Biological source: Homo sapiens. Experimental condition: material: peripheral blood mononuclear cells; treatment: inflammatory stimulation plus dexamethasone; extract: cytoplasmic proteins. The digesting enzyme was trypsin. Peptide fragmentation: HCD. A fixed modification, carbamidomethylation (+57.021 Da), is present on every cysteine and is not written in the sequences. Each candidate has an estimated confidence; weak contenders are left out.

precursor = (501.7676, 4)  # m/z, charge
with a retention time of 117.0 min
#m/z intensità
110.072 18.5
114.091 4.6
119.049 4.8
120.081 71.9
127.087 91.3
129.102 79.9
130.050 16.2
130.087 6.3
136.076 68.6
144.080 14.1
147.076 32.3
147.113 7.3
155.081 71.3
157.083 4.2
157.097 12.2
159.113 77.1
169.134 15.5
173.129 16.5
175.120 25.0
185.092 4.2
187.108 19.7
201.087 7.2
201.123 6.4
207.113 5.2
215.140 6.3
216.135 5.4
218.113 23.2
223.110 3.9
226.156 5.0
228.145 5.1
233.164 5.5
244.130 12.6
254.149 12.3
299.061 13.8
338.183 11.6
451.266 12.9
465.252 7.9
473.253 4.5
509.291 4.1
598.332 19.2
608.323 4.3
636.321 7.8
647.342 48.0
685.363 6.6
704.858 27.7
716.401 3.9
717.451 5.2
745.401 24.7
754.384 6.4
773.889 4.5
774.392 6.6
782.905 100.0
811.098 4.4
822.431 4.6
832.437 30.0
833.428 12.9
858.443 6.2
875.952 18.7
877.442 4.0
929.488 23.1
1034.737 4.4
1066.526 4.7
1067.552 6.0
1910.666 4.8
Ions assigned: 175.120 = y1 +R, 338.183 = y2 +Y, 451.266 = y3 +L, 598.332 = y4 +F, 745.401 = y5 +F, 832.437 = y6 +S, 929.488 = y7 +P, 465.252 = y7++, 1066.526 = y8 +H, 647.342 = y10++ +AR, 704.858 = y11++ +D, 754.384 = y12++ +V, 782.905 = y13++ +G, 875.952 = y15++ +SV, 155.081 = b2 +GP, 254.149 = b3 +V, 773.889 = y13-H2O++, 774.392 = y13-NH3++, 127.087 = a2, 226.156 = a3, 129.102 = int VG-CO, 157.097 = int VG, 159.113 = int VS-CO, 185.092 = int PS, 187.108 = int VS, 228.145 = int AR, 244.130 = int SVG, 110.072 = imm H, 120.081 = imm F, 136.076 = imm Y
Call: GPVSVGVDARHPSFFLYR - confident, 99%
Modifications: none | Elemental formula: C93H138N26O24 | Share of listed intensity explained: 77% | Backbone bonds with an ion: 14 of 17 | Source protein: Cathepsin S (CTSS, P25774) | Residues: 246-263 | Protein's organism: Homo sapiens | Precursor neutral mass: 2003.041 Da